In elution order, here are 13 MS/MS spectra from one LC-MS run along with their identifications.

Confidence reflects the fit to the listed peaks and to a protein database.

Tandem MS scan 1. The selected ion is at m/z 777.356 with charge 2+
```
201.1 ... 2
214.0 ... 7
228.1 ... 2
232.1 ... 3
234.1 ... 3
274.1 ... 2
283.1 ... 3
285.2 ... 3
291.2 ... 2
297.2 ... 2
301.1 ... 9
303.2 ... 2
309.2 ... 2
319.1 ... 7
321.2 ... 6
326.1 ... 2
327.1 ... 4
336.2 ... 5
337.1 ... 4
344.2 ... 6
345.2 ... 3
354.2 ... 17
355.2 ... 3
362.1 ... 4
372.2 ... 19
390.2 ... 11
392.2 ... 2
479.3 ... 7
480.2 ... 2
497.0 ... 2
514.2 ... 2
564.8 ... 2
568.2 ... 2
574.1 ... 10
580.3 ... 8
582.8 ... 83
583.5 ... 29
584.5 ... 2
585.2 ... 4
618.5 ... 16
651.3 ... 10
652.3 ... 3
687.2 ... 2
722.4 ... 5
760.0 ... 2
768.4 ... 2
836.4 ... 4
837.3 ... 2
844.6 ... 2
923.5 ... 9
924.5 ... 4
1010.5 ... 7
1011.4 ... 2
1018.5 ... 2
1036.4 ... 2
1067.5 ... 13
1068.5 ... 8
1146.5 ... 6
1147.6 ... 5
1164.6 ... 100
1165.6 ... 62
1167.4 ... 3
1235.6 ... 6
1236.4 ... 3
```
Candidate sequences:
#1 SSGSAPGSSNAATSASSK	firm
Assigned peaks: y13+ (1164.6), y13++ (582.8), y13+ isotope (1165.6), b5-H2O+ (372.2), y14++ (618.5), y12+ (1067.5), b5+ (390.2), y7+ (651.3), b4-H2O+ (301.1), y10+ (923.5), y6+ (580.3), y12+ isotope (1068.5), y11+ (1010.5), b3-H2O+ (214.0), b4+ (319.1), y5+ (479.3), y13-H2O+ (1146.5), y3+ (321.2), y14+ (1235.6), y8+ (722.4), y9+ (836.4), y10+ isotope (924.5), a5+ (362.1), b3+ (232.1), y2+ (234.1), y14+ isotope (1236.4), y7+ isotope (652.3), y4+ (392.2), precursor-H2O++ (768.4), y9+ isotope (837.3), y11+ isotope (1011.4), y5+ isotope (480.2), y3-H2O+ (303.2)

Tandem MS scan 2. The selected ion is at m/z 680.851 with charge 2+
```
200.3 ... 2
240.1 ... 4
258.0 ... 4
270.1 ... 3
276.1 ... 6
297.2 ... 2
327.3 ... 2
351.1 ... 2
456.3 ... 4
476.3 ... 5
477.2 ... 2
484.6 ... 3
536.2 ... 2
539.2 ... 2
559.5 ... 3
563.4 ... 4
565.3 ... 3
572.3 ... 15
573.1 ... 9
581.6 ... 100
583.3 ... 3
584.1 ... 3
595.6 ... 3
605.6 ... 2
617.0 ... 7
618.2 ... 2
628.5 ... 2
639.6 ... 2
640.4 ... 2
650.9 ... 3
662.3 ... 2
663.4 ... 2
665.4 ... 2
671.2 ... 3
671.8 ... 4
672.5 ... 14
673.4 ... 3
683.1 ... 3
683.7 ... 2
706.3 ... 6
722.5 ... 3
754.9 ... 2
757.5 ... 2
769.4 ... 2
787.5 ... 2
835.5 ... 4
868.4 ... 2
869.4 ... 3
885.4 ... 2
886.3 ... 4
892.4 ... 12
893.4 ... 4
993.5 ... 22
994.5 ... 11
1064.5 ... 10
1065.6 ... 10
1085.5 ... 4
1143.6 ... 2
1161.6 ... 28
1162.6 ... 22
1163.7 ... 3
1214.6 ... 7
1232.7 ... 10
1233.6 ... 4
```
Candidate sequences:
#1 KAPATGETETVEK	firm
Assigned peaks: y11++ (581.6), y11+ (1161.6), y11+ isotope (1162.6), y9+ (993.5), y11-H2O++ (572.3), y8+ (892.4), y9+ isotope (994.5), y10+ (1064.5), y12+ (1232.7), y12++ (617.0), y2+ (276.1), y6+ (706.3), y4+ (476.3), y7+ (835.5), y12+ isotope (1233.6), b11+ (1085.5), y8+ isotope (893.4), b9-NH3+ (868.4), b9+ (885.4), y11-H2O+ (1143.6), y4+ isotope (477.2), b4-NH3+ (351.1), b3+ (297.2)

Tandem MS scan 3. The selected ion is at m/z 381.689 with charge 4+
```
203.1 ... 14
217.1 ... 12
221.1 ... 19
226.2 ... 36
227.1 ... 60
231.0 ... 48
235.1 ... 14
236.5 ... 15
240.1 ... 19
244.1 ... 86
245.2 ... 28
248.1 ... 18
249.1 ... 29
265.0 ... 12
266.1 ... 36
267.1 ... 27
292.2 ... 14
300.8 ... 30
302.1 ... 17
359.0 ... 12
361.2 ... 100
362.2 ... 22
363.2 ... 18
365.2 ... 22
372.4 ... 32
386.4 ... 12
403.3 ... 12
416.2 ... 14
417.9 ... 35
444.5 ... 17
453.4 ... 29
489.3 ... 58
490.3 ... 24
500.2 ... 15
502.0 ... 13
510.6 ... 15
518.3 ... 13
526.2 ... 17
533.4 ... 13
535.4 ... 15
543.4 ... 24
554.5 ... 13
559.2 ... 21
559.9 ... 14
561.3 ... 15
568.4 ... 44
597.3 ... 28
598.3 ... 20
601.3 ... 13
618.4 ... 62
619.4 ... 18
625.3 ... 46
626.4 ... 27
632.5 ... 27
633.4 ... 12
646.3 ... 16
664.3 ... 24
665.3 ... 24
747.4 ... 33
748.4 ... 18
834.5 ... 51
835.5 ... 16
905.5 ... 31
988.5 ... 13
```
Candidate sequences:
#1 IFKDDASEEKGER	firm
Assigned peaks: y3+ (361.2), y5+ (618.4), y4+ (489.3), y7+ (834.5), y10++ (568.4), y7++ (417.9), y6+ (747.4), y8+ (905.5), y8++ (453.4), y11++ (632.5), y4+ isotope (490.3), y3+ isotope (362.2), y6+ isotope (748.4), y7+ isotope (835.5), b5-H2O+ or y5-NH3+ (601.3), b9++ (518.3)

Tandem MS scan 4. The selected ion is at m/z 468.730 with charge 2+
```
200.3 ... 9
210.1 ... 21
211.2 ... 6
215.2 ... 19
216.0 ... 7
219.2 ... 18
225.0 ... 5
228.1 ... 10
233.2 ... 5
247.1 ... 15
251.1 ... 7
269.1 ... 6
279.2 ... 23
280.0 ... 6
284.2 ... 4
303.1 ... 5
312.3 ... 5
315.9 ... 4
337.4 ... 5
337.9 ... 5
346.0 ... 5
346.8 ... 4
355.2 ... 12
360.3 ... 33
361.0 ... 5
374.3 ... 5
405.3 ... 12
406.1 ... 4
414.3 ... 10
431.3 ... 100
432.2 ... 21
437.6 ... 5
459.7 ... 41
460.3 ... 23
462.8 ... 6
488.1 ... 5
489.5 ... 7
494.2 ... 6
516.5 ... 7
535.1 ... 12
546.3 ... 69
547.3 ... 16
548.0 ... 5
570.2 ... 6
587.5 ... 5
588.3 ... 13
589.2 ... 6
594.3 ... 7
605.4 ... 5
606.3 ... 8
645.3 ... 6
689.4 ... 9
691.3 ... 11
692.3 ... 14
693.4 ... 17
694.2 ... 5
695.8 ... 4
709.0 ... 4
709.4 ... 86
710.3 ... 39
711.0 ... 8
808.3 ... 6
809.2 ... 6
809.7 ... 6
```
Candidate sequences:
#1 QVYDAGQR	firm
Assigned peaks: y4+ (431.3), y6+ (709.4), y5+ (546.3), precursor-H2O++ (459.7), y6+ isotope (710.3), y3+ (360.3), b2-H2O+ (210.1), y4+ isotope (432.2), y5+ isotope (547.3), y6-NH3+ (692.3), y6++ (355.2), b2+ (228.1), y4-NH3+ (414.3), a2+ (200.3), a6+ (606.3), y2+ (303.1)

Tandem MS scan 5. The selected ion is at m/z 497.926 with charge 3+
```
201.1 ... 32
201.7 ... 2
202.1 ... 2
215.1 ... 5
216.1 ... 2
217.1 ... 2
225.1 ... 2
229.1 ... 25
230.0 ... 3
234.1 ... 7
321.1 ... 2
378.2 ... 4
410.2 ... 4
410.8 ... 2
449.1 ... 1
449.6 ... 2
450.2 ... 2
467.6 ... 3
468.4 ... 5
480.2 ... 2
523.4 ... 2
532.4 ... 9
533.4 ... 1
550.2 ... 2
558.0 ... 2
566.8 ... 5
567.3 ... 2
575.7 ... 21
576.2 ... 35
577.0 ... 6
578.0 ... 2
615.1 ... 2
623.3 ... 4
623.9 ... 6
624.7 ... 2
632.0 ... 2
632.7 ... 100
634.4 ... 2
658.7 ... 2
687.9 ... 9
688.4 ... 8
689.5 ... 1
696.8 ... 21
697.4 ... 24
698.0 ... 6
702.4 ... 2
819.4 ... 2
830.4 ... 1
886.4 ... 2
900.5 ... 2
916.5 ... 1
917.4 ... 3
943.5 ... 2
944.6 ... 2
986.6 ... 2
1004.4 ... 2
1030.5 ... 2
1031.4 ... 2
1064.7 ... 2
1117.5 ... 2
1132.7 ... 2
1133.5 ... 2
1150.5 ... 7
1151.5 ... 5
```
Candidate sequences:
#1 VEISEDRLTAGSSK	firm
Assigned peaks: y12++ (632.7), y11++ (576.2), a2+ (201.1), b2+ (229.1), y13++ (696.8), y13-H2O++ (687.9), y10++ (532.4), y11+ (1150.5), y2+ (234.1), y11-H2O++ (566.8), y11+ isotope (1151.5), y4+ (378.2), y12-H2O++ (623.3), y8++ (410.2), y9-NH3+ (917.4), y9++ (467.6), y3+ (321.1)

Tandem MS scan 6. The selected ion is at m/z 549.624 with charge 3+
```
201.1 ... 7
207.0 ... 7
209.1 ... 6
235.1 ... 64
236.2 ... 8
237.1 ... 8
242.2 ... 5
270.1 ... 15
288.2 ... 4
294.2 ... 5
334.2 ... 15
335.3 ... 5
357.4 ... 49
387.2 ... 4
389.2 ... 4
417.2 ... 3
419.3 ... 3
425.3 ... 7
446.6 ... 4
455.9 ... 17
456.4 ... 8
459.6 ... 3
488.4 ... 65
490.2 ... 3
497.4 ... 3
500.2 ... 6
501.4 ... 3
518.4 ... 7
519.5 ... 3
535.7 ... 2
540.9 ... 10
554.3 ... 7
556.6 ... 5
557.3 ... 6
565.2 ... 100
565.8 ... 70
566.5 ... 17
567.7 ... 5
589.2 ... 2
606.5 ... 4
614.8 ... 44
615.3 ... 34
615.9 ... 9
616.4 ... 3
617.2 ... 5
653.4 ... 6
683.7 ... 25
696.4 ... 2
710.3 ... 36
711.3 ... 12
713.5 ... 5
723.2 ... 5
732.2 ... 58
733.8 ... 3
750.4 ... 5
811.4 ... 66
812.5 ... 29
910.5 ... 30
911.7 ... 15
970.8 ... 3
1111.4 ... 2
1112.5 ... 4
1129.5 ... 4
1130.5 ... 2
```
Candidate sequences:
#1 AIPHVPGFDGRPMPR	firm
Assigned peaks: y10++ (565.2), y8++ (488.4), y13++ (732.2), y6++ (357.4), y11++ (614.8), y12++ (683.7), y12+++ (455.9), b5+ (518.4), y6+ (713.5), y10+ (1129.5), b4+ (419.3), b5+ isotope (519.5), y10+ isotope (1130.5), y6-NH3+ (696.4)

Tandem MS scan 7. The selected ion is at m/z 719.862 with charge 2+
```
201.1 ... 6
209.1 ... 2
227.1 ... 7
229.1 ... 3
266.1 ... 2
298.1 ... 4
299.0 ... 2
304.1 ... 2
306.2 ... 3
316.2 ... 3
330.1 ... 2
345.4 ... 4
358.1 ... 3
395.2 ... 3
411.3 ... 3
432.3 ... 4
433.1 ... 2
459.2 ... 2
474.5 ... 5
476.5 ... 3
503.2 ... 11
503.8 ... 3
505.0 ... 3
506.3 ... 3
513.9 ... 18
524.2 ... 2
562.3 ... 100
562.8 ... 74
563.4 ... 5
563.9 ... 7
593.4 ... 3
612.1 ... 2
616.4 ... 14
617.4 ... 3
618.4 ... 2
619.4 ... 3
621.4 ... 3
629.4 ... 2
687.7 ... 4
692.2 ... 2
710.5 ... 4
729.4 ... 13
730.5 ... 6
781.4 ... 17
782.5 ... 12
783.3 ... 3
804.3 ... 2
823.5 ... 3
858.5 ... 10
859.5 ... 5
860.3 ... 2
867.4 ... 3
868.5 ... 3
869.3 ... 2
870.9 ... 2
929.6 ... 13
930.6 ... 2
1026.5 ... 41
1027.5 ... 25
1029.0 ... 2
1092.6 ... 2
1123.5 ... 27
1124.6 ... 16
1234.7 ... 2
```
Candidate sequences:
#1 GEEPPAELLAQER	firm
Assigned peaks: y10++ (562.3), y9+ (1026.5), y10+ (1123.5), y9+ isotope (1027.5), y9++ (513.9), y10+ isotope (1124.6), y5+ (616.4), y8+ (929.6), y6+ (729.4), y4+ (503.2), y7+ (858.5), y6+ isotope (730.5), y7+ isotope (859.5), b7+ (710.5), b3-H2O+ (298.1), y3+ (432.3), b3+ (316.2), b8+ (823.5), b4-H2O+ (395.2), y5+ isotope (617.4), y8+ isotope (930.6), y2+ (304.1), y11-H2O+ (1234.7)

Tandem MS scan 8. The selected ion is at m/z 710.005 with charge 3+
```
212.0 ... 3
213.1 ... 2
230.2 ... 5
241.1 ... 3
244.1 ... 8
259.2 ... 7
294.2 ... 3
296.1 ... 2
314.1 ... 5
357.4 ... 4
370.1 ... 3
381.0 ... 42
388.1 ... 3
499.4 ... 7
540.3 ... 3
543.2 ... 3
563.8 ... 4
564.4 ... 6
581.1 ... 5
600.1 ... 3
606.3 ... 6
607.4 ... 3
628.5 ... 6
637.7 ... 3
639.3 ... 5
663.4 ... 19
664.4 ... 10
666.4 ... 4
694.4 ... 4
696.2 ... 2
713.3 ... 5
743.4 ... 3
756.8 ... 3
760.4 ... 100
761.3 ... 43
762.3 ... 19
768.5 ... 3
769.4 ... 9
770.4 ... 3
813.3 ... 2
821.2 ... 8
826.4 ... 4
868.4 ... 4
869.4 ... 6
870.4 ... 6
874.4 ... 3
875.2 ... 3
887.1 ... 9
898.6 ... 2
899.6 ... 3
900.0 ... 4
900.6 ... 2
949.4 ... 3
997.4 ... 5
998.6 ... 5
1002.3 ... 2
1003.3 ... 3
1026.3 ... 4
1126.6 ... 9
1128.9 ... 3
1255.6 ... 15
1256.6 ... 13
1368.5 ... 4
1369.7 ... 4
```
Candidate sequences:
#1 TKPTDPEVEEEIPGGGWMR	firm
Assigned peaks: y7+ (760.4), y7+ isotope (761.3), y7++ (381.0), y6+ (663.4), b11+ (1255.6), b11+ isotope (1256.6), y6+ isotope (664.4), b10+ (1126.6), b7+ (769.4), b9++ (499.4), b11++ (628.5), y5+ (606.3), b2+ (230.2), b9+ (997.4), b8+ (868.4), b10++ (563.8), y5+ isotope (607.4), b7+ isotope (770.4), y7-NH3+ (743.4)

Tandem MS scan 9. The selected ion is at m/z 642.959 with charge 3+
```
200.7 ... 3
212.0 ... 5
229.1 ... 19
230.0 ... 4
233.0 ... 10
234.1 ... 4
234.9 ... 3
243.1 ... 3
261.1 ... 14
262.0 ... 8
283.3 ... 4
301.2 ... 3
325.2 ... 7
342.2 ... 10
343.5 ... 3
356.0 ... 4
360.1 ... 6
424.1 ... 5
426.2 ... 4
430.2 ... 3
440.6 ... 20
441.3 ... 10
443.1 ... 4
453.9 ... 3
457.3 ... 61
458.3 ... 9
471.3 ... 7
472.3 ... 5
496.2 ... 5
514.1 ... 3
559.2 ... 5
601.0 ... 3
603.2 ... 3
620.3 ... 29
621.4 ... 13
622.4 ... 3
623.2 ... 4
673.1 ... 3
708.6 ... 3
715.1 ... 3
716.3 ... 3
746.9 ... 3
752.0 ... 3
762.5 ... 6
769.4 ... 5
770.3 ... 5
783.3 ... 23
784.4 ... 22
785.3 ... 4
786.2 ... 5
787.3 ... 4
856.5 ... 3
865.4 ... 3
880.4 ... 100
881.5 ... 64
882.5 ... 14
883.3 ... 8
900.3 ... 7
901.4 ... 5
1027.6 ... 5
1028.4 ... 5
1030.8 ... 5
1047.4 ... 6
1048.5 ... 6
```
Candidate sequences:
#1 NNLEEDANFPYYPGQR	firm
Assigned peaks: y7+ (880.4), y7+ isotope (881.5), y4+ (457.3), y5+ (620.3), y6+ (783.3), y7++ (440.6), b2+ (229.1), y5+ isotope (621.4), b3+ or y3-H2O+ (342.2), y4+ isotope (458.3), b4+ (471.3), b8+ (900.3), b3-NH3+ (325.2), b9+ (1047.4), y8+ (1027.6), b8+ isotope (901.4), b7+ (786.2)

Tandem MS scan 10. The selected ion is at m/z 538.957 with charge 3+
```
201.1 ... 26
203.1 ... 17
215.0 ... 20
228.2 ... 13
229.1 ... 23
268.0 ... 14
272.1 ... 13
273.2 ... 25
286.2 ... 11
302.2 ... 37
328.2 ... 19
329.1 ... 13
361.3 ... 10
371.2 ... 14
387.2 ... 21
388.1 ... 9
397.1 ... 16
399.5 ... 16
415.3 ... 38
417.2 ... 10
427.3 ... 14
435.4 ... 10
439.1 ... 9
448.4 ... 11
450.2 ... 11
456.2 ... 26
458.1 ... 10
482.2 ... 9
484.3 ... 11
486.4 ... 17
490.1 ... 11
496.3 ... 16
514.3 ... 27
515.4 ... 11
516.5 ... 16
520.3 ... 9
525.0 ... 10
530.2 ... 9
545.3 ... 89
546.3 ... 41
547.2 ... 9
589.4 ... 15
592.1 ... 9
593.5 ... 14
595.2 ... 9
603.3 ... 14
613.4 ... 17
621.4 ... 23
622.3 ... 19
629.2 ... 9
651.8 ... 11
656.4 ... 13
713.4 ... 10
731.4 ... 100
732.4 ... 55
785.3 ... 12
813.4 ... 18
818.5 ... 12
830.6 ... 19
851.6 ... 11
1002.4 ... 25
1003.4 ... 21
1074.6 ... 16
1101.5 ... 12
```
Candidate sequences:
#1 SVDIVVGDVGEPSTLK	firm
Assigned peaks: y7+ (731.4), y5+ (545.3), y7+ isotope (732.4), y5+ isotope (546.3), b4+ (415.3), b3+ (302.2), b5+ (514.3), y5++ (273.2), a4+ (387.2), y8+ (830.6), b6+ (613.4), a5+ (486.4), b5-H2O+ (496.3), y6-H2O+ (656.4), b8+ (785.3), y11+ (1101.5), y4+ (448.4), b5+ isotope (515.4), y7-H2O+ (713.4), y3+ (361.3)

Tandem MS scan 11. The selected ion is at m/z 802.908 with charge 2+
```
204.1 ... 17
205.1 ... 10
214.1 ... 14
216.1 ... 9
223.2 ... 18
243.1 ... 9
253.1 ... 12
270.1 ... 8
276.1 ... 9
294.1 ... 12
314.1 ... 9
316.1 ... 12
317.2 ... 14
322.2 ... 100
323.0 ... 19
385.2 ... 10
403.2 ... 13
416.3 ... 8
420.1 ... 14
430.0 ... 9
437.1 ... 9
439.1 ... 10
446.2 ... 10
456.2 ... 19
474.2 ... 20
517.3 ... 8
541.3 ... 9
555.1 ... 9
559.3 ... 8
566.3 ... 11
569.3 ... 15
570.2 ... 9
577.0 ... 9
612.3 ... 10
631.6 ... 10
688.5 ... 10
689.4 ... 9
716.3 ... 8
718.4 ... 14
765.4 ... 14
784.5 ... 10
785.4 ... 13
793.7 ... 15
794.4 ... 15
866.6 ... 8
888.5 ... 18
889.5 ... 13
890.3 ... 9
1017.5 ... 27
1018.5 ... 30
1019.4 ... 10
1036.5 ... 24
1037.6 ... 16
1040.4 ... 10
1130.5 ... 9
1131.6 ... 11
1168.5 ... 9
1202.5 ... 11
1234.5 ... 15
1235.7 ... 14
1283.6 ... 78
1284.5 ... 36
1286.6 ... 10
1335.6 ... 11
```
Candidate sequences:
#1 LREGLPLMEEDFR	firm
Assigned peaks: y2+ (322.2), b11+ (1283.6), b11+ isotope (1284.5), y8+ (1036.5), b4+ (456.2), y8+ isotope (1037.6), b5+ (569.3), b2-NH3+ (253.1), y9-H2O+ (1131.6), y11+ (1335.6), y4+ (566.3), y3+ (437.1), b10+ (1168.5), a5+ (541.3), b2+ (270.1)

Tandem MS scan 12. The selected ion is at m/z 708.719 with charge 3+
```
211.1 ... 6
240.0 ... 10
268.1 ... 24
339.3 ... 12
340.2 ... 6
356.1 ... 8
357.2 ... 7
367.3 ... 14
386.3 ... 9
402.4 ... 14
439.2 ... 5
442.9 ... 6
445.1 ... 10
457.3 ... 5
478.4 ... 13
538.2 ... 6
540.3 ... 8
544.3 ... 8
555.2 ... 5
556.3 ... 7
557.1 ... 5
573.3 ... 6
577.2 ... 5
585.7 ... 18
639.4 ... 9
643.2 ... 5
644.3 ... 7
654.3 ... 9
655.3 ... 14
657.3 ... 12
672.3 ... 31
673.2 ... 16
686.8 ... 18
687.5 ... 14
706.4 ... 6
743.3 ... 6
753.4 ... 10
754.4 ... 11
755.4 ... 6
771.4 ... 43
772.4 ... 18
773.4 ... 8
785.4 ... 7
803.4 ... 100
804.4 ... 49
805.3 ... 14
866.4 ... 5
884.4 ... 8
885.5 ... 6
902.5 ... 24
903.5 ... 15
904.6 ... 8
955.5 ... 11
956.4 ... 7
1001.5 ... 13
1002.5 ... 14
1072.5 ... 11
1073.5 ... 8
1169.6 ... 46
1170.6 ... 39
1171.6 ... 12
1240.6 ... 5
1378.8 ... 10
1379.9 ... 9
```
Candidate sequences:
#1 QVESEVVIAPAVVPEETTVK	firm
Assigned peaks: y7+ (803.4), y7+ isotope (804.4), y11+ (1169.6), b7+ (771.4), y11+ isotope (1170.6), b6+ (672.3), y8+ (902.5), b7+ isotope (772.4), y11++ (585.7), b6+ isotope (673.2), y8+ isotope (903.5), y7++ (402.4), b6-NH3+ (655.3), y9+ (1001.5), b9++ (478.4), b9+ (955.5), y10+ (1072.5), b7-H2O+ (753.4), b7++ (386.3), b6-H2O+ (654.3), b8+ or y17++ (884.4), y10+ isotope (1073.5), a6+ (644.3), b5-NH3+ (556.3), b3+ (357.2), b9+ isotope (956.4), y7-H2O+ (785.4), b5+ (573.3), b2-NH3+ (211.1), y6+ (706.4), y5+ (577.2), b5-H2O+ (555.2), b8-H2O+ (866.4), y12+ (1240.6)

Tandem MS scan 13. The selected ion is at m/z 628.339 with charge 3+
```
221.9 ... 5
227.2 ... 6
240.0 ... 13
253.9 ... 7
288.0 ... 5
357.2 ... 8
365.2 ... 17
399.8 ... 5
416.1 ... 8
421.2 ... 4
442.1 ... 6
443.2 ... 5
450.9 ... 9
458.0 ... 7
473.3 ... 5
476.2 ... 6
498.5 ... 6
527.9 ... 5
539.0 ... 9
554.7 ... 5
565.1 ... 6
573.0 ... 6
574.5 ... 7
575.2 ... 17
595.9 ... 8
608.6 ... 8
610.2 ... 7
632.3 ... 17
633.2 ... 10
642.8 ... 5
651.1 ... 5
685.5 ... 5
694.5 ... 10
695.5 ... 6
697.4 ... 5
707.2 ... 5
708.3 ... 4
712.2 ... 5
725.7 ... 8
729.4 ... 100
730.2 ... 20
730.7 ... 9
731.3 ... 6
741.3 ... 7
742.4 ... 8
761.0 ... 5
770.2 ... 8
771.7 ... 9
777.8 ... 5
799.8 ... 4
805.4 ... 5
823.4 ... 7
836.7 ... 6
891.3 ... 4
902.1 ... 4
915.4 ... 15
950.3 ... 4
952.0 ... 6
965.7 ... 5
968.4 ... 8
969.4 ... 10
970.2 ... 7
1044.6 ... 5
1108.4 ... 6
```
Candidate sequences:
#1 LLGTPTEQQWPGVSTLR	firm
Assigned peaks: y7+ (729.4), y7+ isotope (730.2), y7++ (365.2), y6+ (632.3), y5+ (575.2), y8+ (915.4), b9+ (968.4), b2+ (227.2), y4+ (476.2)

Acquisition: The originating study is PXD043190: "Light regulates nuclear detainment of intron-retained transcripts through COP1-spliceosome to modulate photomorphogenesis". The analysed material came from Arabidopsis thaliana. Recorded for this sample: genotype: DCS6 overexpression (YFP tag); treatment: immunoprecipitation bait DCS6 (YFP tag). Digestion enzyme: trypsin. Tandem mass spectra were obtained on Orbitrap Fusion by means of HCD fragmentation. Fragment masses are of low resolution, good to about 0.5 m/z.